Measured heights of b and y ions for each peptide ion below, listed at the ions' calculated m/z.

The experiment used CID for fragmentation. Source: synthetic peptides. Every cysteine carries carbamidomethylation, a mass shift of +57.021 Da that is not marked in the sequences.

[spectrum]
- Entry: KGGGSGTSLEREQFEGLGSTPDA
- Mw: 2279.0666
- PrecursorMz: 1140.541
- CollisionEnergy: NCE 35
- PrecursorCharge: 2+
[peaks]
387.199:1 [b5] 403.182:2 [y4] 444.220:1 [b6]
490.214:1 [y5] 545.268:1 [b7] 547.236:1 [y6]
580.289:1 [b12++] 632.300:1 [b8] 644.318:1 [b13++]
660.320:2 [y7] 717.341:6 [y8] 745.384:2 [b9]
768.352:1 [y14++] 782.374:4 [b15++] 810.884:3 [b16++]
846.384:3 [y9] 867.426:10 [b17++] 868.410:13 [y16++]
874.427:7 [b10] 895.937:6 [b18++] 939.453:14 [b19++]
947.445:1 [y18++] 989.977:56 [b20++] 990.961:11 [y19++]
993.452:2 [y10] 1019.472:1 [y20++] 1030.528:4 [b11]
1047.982:3 [y21++] 1076.493:10 [y22++] 1096.017:100 [b22++]
1121.511:1 [y11] 1159.570:8 [b12] 1250.554:1 [y12]
1287.629:7 [b13] 1406.655:10 [y13] 1434.697:7 [b14]
1535.697:3 [y14] 1563.740:18 [b15] 1620.761:3 [b16]
1648.781:1 [y15] 1733.845:7 [b17] 1735.813:4 [y16]
1790.867:2 [b18] 1836.861:1 [y17] 1877.899:1 [b19]
1893.882:1 [y18] 1978.947:1 [b20] 1980.915:1 [y19]

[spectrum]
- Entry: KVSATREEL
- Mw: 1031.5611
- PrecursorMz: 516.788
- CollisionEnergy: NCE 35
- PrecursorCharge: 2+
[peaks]
228.171:7 [b2] 244.147:1 [b5++] 261.145:1 [y2]
315.203:1 [b3] 322.198:1 [b6++] 324.172:1 [y5++]
386.240:1 [b4] 386.719:3 [b7++] 390.187:1 [y3]
403.206:1 [y7++] 451.241:21 [b8++] 452.740:1 [y8++]
487.287:1 [b5] 546.288:2 [y4] 643.389:2 [b6]
647.336:7 [y5] 718.373:9 [y6] 772.431:2 [b7]
805.405:100 [y7] 901.474:1 [b8] 904.473:47 [y8]

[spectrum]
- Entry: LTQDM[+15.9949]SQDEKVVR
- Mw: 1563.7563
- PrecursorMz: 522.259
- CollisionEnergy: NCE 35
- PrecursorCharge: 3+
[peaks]
175.119:1 [y1] 187.132:6 [y3++] 215.139:9 [b2]
251.179:1 [y4++] 274.187:1 [y2] 315.700:7 [y5++]
343.198:1 [b3] 373.214:7 [y6++] 373.256:7 [y3]
437.243:2 [y7++] 458.225:3 [b4] 480.759:8 [y8++]
501.351:6 [y4] 554.277:16 [y9++] 596.761:1 [b10++]
605.260:1 [b5] 611.790:26 [y10++] 630.393:2 [y5]
646.295:1 [b11++] 675.820:100 [y11++] 692.292:1 [b6]
695.830:1 [b12++] 726.343:30 [y12++] 745.420:1 [y6]
820.351:1 [b7] 873.479:1 [y7] 935.378:2 [b8]
960.511:1 [y8] 1064.420:1 [b9] 1107.546:1 [y9]

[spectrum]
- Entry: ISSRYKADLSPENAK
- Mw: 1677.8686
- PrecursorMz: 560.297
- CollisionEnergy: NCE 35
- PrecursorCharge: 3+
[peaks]
201.123:13 [b2] 218.150:12 [y2] 231.121:1 [y4++]
279.648:10 [y5++] 288.155:1 [b3] 304.164:1 [b5++]
323.164:5 [y6++] 332.193:22 [y3] 368.211:8 [b6++]
379.706:3 [y7++] 403.730:33 [b7++] 437.219:5 [y8++]
444.257:10 [b4] 461.235:75 [y4] 461.243:75 [b8++]
517.785:35 [b9++] 536.785:24 [y10++] 607.320:10 [b5]
609.828:7 [b11++] 618.317:5 [y11++] 645.320:77 [y6]
674.349:35 [b12++] 696.367:7 [y12++] 735.415:34 [b6]
739.884:39 [y13++] 758.404:83 [y7] 766.889:55 [b14++]
783.400:100 [y14++] 806.452:9 [b7] 873.431:24 [y8]
921.479:29 [b8] 944.468:13 [y9] 1034.563:5 [b9]
1072.563:1 [y10] 1121.595:4 [b10] 1235.627:1 [y11]

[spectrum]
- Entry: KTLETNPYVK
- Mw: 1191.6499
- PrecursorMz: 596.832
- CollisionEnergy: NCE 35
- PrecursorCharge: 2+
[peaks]
230.150:10 [b2] 246.181:7 [y2] 343.234:3 [b3]
344.187:1 [b6++] 361.198:1 [y6++] 392.714:6 [b7++]
409.245:3 [y3] 472.277:7 [b4] 474.245:3 [b8++]
482.261:1 [y8++] 506.297:25 [y4] 523.779:16 [b9++]
532.785:30 [y9++] 573.324:10 [b5] 620.340:6 [y5]
687.367:21 [b6] 721.388:25 [y6] 784.420:2 [b7]
850.430:31 [y7] 947.483:18 [b8] 963.515:42 [y8]
1046.552:60 [b9] 1064.562:100 [y9]

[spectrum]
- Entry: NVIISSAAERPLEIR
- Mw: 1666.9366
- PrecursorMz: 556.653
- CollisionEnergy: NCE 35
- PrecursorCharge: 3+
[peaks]
175.119:1 [y1] 214.119:5 [b2] 265.668:1 [y4++]
288.203:1 [y2] 314.195:1 [y5++] 327.203:5 [b3]
392.245:1 [y6++] 417.246:1 [y3] 440.287:1 [b4]
456.767:1 [y7++] 492.285:1 [y8++] 521.288:1 [b10++]
527.804:1 [y9++] 530.330:1 [y4] 571.320:2 [y10++]
614.351:1 [b6] 614.836:10 [y11++] 626.356:1 [b12++]
627.382:1 [y5] 671.378:33 [y12++] 685.388:1 [b7]
690.878:1 [b13++] 727.920:100 [y13++] 747.420:1 [b14++]
756.425:1 [b8] 777.454:1 [y14++] 885.468:1 [b9]
912.526:1 [y7] 983.563:1 [y8] 1041.569:1 [b10]
1054.600:1 [y9]